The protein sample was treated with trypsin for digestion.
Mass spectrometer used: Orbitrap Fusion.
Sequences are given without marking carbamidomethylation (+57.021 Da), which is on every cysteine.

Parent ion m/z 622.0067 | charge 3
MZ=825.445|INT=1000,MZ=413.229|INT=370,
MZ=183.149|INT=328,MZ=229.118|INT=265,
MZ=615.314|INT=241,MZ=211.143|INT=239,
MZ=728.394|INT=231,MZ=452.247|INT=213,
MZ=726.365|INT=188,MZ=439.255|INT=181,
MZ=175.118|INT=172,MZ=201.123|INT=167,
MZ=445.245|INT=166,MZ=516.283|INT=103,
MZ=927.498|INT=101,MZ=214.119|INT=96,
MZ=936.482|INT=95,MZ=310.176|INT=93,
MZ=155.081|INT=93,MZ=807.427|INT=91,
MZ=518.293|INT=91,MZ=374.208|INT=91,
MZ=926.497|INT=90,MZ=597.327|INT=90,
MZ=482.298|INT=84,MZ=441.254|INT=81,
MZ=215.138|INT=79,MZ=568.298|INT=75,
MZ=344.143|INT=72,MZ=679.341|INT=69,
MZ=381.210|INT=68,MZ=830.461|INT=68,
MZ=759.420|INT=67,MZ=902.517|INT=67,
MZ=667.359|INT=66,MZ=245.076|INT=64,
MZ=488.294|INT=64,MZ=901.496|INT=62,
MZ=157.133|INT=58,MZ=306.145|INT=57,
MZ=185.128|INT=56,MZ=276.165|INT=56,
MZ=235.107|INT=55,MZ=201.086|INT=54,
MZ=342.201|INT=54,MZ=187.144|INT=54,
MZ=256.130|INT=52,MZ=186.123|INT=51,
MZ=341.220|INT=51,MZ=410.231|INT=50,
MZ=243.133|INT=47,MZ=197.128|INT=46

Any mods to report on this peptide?
No reportable modification.

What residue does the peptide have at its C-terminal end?
Lysine (K)

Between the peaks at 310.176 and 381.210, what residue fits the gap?
The separation is 71.034, consistent with alanine (A) at residue mass 71.037.

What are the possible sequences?
- TGPLLDEVLTPLYAAYK, probability 99%

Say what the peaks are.
y2 +YK (310.176); y3 +A (381.210); y4 +A (452.247); y5 +Y (615.314); y6 +L (728.394); y7 2+ +P (413.229); y8 +T (926.497); b3 +TGP (256.130); b5 +LL (482.298); b6 +D (597.327); b7 +E (726.365); b8 +V (825.445); b8-H2O (807.427); int(GP) (155.081); int(PL-CO) (183.149); int(LT-CO) (187.144); int(LT-H2O) (197.128); int(LD-CO) (201.123); int(PL) (211.143); int(LT) (215.138); int(LD) (229.118); int(YA) (235.107); int(DE) (245.076); int(YAA) (306.145); int(LLD) (342.201); int(DEV) (344.143); int(PLY) (374.208); int(PLLD) (439.255); int(PLYA) (445.245); int(PLYAA) (516.283); int(PLLDE) (568.298); int(PLYAAY) (679.341); y8 13C (927.498)

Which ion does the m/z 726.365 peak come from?
That's b7 at m/z 726.365, in other words the first 7 residues (TGPLLDE), charge 1+.

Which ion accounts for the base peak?
Ion: b8. m/z: 825.445. Corresponds to the first 8 residues (TGPLLDEV), charge 1+.

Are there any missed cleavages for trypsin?
No, none.

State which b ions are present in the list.
b3, b5, b6, b7 and b8.